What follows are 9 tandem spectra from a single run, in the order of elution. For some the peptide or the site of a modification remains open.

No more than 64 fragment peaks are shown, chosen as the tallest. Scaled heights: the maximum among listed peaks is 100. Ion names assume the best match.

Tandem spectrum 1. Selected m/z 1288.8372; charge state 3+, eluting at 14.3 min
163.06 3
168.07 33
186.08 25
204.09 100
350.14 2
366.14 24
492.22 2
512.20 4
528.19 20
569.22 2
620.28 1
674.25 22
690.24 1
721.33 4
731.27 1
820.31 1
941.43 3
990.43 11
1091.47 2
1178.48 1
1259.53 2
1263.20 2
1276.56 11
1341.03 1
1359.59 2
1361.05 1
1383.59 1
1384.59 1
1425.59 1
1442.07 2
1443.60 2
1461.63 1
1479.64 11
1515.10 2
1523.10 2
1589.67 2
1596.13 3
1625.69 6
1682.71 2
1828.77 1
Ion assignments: 204.09 is HexNAc oxonium; 168.07 is HexNAc-2H2O oxonium; 186.08 is HexNAc-H2O oxonium; 366.14 is HexHexNAc oxonium; 528.19 is Hex2HexNAc oxonium; 1479.64 is Y1; 990.43 is y10; 1276.56 is Y0; 1625.69 is Y1+Fuc; 721.33 is y7; 512.20 is HexHexNAcFuc oxonium; 1091.47 is y11; 1682.71 is Y2; 492.22 is y4; 620.28 is y6; 1828.77 is Y2+Fuc
Possible identities: {"NATPGDTGAGC[+57.0215]QK plus an N-glycan near 2588 Da; its composition is open": 0.90}
Precursor neutral mass: 3863.490 Da

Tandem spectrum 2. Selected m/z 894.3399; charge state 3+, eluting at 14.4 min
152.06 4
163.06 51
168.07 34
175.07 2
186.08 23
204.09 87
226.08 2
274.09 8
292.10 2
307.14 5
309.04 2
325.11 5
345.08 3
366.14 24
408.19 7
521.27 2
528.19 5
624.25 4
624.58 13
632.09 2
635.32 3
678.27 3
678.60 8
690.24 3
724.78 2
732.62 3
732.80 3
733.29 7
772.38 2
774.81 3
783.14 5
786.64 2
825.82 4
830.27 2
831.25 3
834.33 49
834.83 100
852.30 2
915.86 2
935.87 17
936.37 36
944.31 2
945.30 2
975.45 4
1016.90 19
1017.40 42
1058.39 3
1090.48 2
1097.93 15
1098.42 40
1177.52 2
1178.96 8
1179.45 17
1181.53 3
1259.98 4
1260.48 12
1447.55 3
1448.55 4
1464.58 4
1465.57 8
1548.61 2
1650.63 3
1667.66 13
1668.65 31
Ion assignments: 204.09 is HexNAc oxonium; 834.33 is Y1²⁺; 1017.40 is Y3²⁺ M+1; 936.37 is Y2²⁺ M+1; 168.07 is HexNAc-2H2O oxonium; 366.14 is HexHexNAc oxonium; 186.08 is HexNAc-H2O oxonium; 1016.90 is Y3²⁺; 1179.45 is Y5²⁺ M+1; 935.87 is Y2²⁺; 1097.93 is Y4²⁺; 1667.66 is Y1; 1178.96 is Y5²⁺; 408.19 is y3; 528.19 is Hex2HexNAc oxonium; 307.14 is y2; 1464.58 is Y0; 624.25 is Y2³⁺; 732.80 is Y0²⁺; 678.27 is Y3³⁺; 635.32 is y5; 345.08 is b3-H2O; 830.27 is b7; 772.38 is y6; 175.07 is a2; 944.31 is b8; 521.27 is y4
Possible identities: {"DSC[+57.0215]ESNHNITC[+57.0215]K, glycosylated (about 1216 Da of glycan, composition uncertain)": 0.90}
Precursor neutral mass: 2679.998 Da

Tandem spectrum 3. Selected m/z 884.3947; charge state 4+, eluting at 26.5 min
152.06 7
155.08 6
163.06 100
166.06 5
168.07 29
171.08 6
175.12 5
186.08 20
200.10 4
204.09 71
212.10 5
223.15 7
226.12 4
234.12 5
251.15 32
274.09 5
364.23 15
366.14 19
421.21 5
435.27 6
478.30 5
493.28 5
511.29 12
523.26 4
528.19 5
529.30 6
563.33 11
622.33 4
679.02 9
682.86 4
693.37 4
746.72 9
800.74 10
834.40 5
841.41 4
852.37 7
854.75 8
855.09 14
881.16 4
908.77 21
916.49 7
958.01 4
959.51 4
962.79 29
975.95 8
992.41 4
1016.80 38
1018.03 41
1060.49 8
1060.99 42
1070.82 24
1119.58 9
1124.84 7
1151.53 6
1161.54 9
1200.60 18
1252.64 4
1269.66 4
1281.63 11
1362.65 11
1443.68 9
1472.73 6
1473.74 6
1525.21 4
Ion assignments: 204.09 is HexNAc oxonium; 1018.03 is Y1²⁺; 251.15 is b2; 168.07 is HexNAc-2H2O oxonium; 908.77 is Y5³⁺; 186.08 is HexNAc-H2O oxonium; 366.14 is HexHexNAc oxonium; 1200.60 is Y3²⁺; 364.23 is b3; 855.09 is Y4³⁺ M+1; 563.33 is b5; 1362.65 is Y5²⁺; 1281.63 is Y4²⁺; 800.74 is Y3³⁺; 746.72 is Y2³⁺; 679.02 is Y1³⁺; 1119.58 is Y2²⁺; 854.75 is Y4³⁺; 916.49 is Y0²⁺; 223.15 is a2; 435.27 is b4; 528.19 is Hex2HexNAc oxonium; 478.30 is y4; 200.10 is int. AQ; 226.12 is int. QP; 1269.66 is y11
Possible identities: {"LHIAQPEN[+1702.5813]NTHVALFK": 0.90}
Intensity explained: 49%
Precursor neutral mass: 3533.550 Da
Residues whose order the peaks leave open: L1-H2, P6-V12, A13-K16

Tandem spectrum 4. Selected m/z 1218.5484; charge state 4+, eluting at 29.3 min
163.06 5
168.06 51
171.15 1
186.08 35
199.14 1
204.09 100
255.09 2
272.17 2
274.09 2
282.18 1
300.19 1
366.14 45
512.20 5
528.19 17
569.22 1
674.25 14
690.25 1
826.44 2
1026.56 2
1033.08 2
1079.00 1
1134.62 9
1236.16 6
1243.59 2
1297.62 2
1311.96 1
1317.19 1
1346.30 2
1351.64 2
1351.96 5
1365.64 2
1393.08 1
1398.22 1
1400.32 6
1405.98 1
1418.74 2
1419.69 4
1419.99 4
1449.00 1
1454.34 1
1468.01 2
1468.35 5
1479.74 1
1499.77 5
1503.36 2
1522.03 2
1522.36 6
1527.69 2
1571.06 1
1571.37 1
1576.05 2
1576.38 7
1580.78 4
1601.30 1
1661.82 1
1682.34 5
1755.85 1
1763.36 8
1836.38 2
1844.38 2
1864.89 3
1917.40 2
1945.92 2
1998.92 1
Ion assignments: 204.09 is HexNAc oxonium; 168.06 is HexNAc-2H2O oxonium; 366.14 is HexHexNAc oxonium; 186.08 is HexNAc-H2O oxonium; 528.19 is Hex2HexNAc oxonium; 1134.62 is Y1²⁺; 1236.16 is Y2²⁺; 826.44 is y7; 274.09 is NeuAc-H2O oxonium; 1026.56 is y9; 1033.08 is Y0²⁺; 1398.22 is Y4²⁺; 282.18 is b3-H2O; 171.15 is a2; 1317.19 is Y3²⁺; 300.19 is b3; 199.14 is b2
Possible identities: {"VVTVAALGTNISIHKDEIGK with an N-glycan of about 2806 Da, composition not settled": 0.90}
Precursor neutral mass: 4870.164 Da

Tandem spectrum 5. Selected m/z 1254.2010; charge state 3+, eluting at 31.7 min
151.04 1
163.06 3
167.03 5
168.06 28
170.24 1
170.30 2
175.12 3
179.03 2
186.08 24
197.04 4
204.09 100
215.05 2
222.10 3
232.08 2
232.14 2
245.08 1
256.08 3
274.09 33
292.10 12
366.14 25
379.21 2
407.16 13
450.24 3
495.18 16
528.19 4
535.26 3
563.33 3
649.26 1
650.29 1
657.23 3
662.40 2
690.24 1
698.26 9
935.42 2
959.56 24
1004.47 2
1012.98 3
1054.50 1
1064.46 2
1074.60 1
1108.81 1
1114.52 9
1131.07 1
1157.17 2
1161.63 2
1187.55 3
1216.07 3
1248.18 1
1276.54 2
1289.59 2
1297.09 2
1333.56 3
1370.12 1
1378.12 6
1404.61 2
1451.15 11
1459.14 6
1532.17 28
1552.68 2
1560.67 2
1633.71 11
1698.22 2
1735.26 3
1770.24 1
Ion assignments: 204.09 is HexNAc oxonium; 274.09 is NeuAc-H2O oxonium; 168.06 is HexNAc-2H2O oxonium; 366.14 is HexHexNAc oxonium; 186.08 is HexNAc-H2O oxonium; 959.56 is y9; 292.10 is NeuAc oxonium; 1114.52 is Y1²⁺; 1459.14 is Y5²⁺; 1378.12 is Y4²⁺; 528.19 is Hex2HexNAc oxonium; 657.23 is HexHexNAcNeuAc oxonium; 450.24 is y4; 1187.55 is Y1+Fuc²⁺; 175.12 is y1; 1216.07 is Y2²⁺; 563.33 is y5; 1012.98 is Y0²⁺; 1297.09 is Y3²⁺; 232.14 is y2; 662.40 is y6; 379.21 is y3; 649.26 is b6; 1074.60 is y10
Possible identities: {"SSC[+57.0215]GKEN[+1735.6293]TSDPSLVIAFGR": 0.90}
Intensity explained: 66%
Precursor neutral mass: 3759.581 Da
Residues whose order the peaks leave open: S1-E6, N7-S9, P11-L13

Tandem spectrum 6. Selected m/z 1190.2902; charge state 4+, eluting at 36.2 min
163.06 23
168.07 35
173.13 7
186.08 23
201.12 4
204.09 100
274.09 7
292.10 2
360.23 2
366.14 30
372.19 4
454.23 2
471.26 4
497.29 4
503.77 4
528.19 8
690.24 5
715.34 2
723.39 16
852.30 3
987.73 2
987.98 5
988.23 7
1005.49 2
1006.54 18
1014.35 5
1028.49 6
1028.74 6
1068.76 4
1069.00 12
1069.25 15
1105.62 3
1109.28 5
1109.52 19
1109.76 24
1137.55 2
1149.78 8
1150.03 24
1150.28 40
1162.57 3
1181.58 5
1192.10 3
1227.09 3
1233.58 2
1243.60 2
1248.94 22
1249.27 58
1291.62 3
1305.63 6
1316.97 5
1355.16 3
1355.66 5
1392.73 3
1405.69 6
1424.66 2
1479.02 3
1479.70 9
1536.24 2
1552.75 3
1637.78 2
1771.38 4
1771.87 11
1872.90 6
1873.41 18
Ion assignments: 204.09 is HexNAc oxonium; 1249.27 is Y1³⁺ M+1; 168.07 is HexNAc-2H2O oxonium; 366.14 is HexHexNAc oxonium; 186.08 is HexNAc-H2O oxonium; 1248.94 is Y1³⁺; 1873.41 is Y1²⁺ M+1; 1006.54 is y9; 723.39 is y6; 1069.25 is Y4⁴⁺ M+2; 1069.00 is Y4⁴⁺ M+1; 1771.87 is Y0²⁺ M+1; 528.19 is Hex2HexNAc oxonium; 173.13 is a2; 988.23 is Y2⁴⁺ M+2; 1872.90 is Y1²⁺; 1305.63 is y24²⁺; 1405.69 is y26²⁺; 987.98 is Y2⁴⁺ M+1; 1355.66 is y25²⁺ M+1; 471.26 is b5; 201.12 is b2; 1068.76 is Y4⁴⁺; 497.29 is y4; 1771.38 is Y0²⁺; 503.77 is y9²⁺; 372.19 is b4; 1392.73 is y13; 1552.75 is y14; 1355.16 is y25²⁺; 1424.66 is Y4³⁺; 1536.24 is y28²⁺; 1005.49 is y18²⁺; 360.23 is y3; 454.23 is b5-NH3; 987.73 is Y2⁴⁺; 715.34 is b7-NH3
Possible identities: {"SLGNVNFTVSAEALESQELC[+57.0215]GTEVPSVPEHGRK plus an N-glycan near 1216 Da; its composition is open": 0.90}
Precursor neutral mass: 4757.132 Da

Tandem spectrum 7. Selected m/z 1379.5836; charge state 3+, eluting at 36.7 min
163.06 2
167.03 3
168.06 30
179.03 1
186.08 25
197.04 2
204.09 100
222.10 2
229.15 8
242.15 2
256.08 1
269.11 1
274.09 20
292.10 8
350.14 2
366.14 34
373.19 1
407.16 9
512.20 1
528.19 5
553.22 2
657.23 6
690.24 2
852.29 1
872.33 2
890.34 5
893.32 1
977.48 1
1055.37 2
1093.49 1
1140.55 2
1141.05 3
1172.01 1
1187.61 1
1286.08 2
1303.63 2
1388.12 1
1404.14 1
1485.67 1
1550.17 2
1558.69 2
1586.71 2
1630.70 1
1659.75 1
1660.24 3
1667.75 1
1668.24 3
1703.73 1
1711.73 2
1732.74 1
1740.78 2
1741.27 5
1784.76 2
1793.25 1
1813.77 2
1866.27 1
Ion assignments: 204.09 is HexNAc oxonium; 366.14 is HexHexNAc oxonium; 168.06 is HexNAc-2H2O oxonium; 186.08 is HexNAc-H2O oxonium; 274.09 is NeuAc-H2O oxonium; 292.10 is NeuAc oxonium; 657.23 is HexHexNAcNeuAc oxonium; 528.19 is Hex2HexNAc oxonium; 1141.05 is Y1²⁺ M+1; 242.15 is b2; 1140.55 is Y1²⁺; 373.19 is b3; 512.20 is HexHexNAcFuc oxonium; 977.48 is b9; 1404.14 is Y4²⁺; 1187.61 is b11
Possible identities: {"IQMLSFAGEPLPQN[+2059.7349]SSMAR": 0.90}
Intensity explained: 73%
Precursor neutral mass: 4135.729 Da
Residues whose order the peaks leave open: I1-Q2, L4-E9, P10-L11, P12-R19

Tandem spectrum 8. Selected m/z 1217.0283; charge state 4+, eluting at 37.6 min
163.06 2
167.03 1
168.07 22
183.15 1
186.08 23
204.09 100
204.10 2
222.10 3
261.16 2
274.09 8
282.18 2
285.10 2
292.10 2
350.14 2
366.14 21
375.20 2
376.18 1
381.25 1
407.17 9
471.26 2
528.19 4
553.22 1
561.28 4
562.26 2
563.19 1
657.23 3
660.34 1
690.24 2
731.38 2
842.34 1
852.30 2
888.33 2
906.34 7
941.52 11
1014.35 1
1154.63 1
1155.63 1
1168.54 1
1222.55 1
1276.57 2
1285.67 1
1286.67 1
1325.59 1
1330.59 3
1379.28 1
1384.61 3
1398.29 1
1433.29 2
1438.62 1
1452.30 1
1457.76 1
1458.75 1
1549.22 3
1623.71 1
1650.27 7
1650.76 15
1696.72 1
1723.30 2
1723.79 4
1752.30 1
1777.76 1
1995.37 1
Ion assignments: 204.09 is HexNAc oxonium; 186.08 is HexNAc-H2O oxonium; 168.07 is HexNAc-2H2O oxonium; 366.14 is HexHexNAc oxonium; 1650.76 is Y1²⁺ M+1; 941.52 is y9; 906.34 is b7; 1650.27 is Y1²⁺; 561.28 is y5; 1723.79 is Y1+Fuc²⁺ M+1; 528.19 is Hex2HexNAc oxonium; 731.38 is y7; 261.16 is y3; 888.33 is b7-H2O; 1723.30 is Y1+Fuc²⁺; 282.18 is int. PIA; 285.10 is b2; 375.20 is y4; 471.26 is y9²⁺; 1458.75 is y14 M+1; 660.34 is y6; 381.25 is int. VPIA; 1155.63 is y11 M+1; 842.34 is b7-CH4SO; 1457.76 is y14; 1286.67 is y12 M+1; 1154.63 is y11; 1285.67 is y12; 563.19 is b4
Possible identities: {"M[+15.9949]HYDQSQPPYYNVTAMNVPIAVWNGGK, glycosylated (about 1769 Da of glycan, composition uncertain)": 0.90}
Precursor neutral mass: 4864.084 Da

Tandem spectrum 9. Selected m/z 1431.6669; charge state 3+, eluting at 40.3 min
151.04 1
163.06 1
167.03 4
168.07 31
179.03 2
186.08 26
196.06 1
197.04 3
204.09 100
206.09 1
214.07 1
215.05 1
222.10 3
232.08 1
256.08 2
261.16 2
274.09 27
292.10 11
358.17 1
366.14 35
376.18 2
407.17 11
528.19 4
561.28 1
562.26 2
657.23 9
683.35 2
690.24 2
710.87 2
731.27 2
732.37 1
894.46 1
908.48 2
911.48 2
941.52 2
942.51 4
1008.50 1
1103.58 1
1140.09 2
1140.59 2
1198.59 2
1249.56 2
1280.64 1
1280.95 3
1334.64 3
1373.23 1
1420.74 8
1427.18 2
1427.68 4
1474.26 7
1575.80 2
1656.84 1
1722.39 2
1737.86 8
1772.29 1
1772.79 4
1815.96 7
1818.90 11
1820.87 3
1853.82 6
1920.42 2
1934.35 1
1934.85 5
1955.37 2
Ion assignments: none
Possible identities: unidentified
Precursor neutral mass: 4291.979 Da

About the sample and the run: Enzyme used for proteolysis: trypsin. Ion dissociation was performed by HCD.